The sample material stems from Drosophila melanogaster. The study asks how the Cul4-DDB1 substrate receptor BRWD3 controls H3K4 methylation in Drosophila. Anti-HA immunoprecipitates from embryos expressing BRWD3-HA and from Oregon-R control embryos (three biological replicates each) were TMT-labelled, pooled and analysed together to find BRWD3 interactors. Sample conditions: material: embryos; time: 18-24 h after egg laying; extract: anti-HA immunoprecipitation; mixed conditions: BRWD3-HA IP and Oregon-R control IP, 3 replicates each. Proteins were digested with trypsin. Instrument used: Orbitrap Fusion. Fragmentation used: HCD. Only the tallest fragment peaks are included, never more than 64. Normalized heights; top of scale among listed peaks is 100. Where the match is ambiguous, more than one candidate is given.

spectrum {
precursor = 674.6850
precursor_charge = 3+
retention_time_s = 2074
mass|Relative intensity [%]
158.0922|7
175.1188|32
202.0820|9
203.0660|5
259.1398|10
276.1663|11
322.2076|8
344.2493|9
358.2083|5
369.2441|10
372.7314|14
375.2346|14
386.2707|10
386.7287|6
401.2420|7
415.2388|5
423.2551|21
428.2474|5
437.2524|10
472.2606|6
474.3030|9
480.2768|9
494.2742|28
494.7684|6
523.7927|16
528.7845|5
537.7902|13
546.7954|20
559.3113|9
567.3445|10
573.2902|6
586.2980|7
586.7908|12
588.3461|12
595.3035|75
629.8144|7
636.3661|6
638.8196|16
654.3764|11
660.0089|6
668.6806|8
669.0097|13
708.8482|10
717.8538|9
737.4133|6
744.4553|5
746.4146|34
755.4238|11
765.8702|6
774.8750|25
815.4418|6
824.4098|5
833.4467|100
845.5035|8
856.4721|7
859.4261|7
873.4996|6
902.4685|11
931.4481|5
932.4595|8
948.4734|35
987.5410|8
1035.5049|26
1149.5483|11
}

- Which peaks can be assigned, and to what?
  y1+ +R (175.1188) | y2+ +T (276.1663) | y3+ +V (375.2346) | y4+ +V (474.3030) | y5+ +N (588.3461) | y7+ +AS (746.4146) | y8+ +S (833.4467) | y9+ +N(deam) (948.4734) | y10+ +S (1035.5049) | y11+ +N (1149.5483) | b1+ +(tmt)-R (386.2707) | b5++ (386.7287) | b6+ +T (873.4996) | b6++ (437.2524) | b7+ +N (987.5410) | b7++ (494.2742) | b8++ +S (537.7902) | b9++ +N(deam) (595.3035) | b10++ +S (638.8196) | b12++ +AS (717.8538) | b13++ +N (774.8750) | b14++ +V (824.4098) | y1-NH3+ (158.0922) | y2-NH3+ (259.1398) | y3-NH3+ (358.2083) | y8-H2O+ (815.4418) | y9-NH3+ (931.4481) | b3-NH3+ (567.3445) | b4-NH3+ (654.3764) | b5-NH3+ (755.4238) | b6-NH3+ (856.4721) | b6-H2O++ (428.2474) | b8-H2O++ (528.7845) | b9-H2O++ (586.2980) | b9-NH3++ (586.7908) | b10-H2O++ (629.8144) | b12-H2O++ (708.8482) | b13-H2O++ (765.8702) | a6+ (845.5035) | prec-H2O+++ (668.6806) | prec-NH3+++ (669.0097) | NS internal (202.0820) | SN(deam) internal (203.0660)

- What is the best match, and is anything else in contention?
    (tmt)-RPTSTTNSN(deam)SASNVVTR: 0.99

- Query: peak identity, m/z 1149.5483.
  It is y11+ at m/z 1149.5483: the last 11 residues (NSNSASNVVTR), charge 1+.

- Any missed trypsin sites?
  The peptide contains none.